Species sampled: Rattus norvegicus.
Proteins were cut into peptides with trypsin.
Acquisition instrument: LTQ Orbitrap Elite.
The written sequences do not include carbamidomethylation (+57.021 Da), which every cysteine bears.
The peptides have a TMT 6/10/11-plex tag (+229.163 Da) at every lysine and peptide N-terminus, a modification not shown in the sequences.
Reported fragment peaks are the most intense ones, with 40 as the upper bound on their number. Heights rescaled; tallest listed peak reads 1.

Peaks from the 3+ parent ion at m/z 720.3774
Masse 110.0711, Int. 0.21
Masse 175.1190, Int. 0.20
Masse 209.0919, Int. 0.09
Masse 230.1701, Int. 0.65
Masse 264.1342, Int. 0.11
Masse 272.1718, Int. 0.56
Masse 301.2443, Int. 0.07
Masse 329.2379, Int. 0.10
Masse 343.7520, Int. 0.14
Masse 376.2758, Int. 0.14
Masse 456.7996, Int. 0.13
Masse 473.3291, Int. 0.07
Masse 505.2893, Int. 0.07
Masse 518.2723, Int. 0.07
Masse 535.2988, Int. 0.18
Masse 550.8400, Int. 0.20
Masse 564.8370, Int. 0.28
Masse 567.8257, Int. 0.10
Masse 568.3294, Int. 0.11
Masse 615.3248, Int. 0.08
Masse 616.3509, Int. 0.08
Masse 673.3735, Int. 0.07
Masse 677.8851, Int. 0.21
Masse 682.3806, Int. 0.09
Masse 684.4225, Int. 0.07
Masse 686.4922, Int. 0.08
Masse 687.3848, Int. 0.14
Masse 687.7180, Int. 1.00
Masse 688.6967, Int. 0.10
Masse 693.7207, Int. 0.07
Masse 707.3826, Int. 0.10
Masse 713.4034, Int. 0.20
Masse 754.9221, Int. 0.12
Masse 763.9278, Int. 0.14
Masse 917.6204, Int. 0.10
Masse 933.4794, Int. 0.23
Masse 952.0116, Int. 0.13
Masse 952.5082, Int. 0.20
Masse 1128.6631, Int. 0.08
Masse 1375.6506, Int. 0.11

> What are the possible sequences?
{"VKPESEPEATPPS[Phospho]PR": "98%"}

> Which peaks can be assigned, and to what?
y1 175.1190, whole tag 230.1701, y2 272.1718, a1 301.2443, b1 329.2379, b2(2+) 343.7520, b4(2+) 456.7996, y5-98 535.2988, b6(2+) 564.8370, b8(2+) 677.8851, b2 686.4922, prec-98(3+) 687.7180, y7-98 707.3826, b9(2+) 713.4034, b10-18(2+) 754.9221, b10(2+) 763.9278, y9-98 933.4794, b6 1128.6631, y13-98 1375.6506

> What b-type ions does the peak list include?
b1, b2, b4, b6, b8, b9 and b10.